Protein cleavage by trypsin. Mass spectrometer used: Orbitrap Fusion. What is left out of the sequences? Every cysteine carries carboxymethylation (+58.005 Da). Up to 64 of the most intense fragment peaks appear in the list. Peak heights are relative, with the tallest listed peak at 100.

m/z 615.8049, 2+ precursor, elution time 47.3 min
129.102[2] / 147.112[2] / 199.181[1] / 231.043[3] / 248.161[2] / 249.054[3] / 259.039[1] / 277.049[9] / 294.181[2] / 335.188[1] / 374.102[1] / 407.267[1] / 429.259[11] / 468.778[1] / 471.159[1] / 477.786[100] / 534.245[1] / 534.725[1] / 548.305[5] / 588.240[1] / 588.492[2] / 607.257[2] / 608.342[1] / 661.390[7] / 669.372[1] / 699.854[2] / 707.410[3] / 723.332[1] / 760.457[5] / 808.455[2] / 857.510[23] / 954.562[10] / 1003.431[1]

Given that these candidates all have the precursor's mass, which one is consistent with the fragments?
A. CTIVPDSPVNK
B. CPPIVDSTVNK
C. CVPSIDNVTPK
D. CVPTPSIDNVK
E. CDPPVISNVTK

(E)
The b and y ion matches total 1 for A, 2 for B, 1 for C, 1 for D and 12 for E.

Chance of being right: 99%
Matched peaks:
y9++ 477.79
y8+ 857.51
y8++ 429.26
y9+ 954.56
b2+ 277.05
y6+ 661.39
y5+ 548.31
y7+ 760.46
a2+ 249.05
y2+ 248.16
y1+ 147.11
internal-PPV 294.18
y1-H2O+ 129.10
y9-H2O++ 468.78
internal-PPVISN 608.34
b3+ 374.10
b4+ 471.16
b2-H2O+ 259.04
internal-PPVI 407.27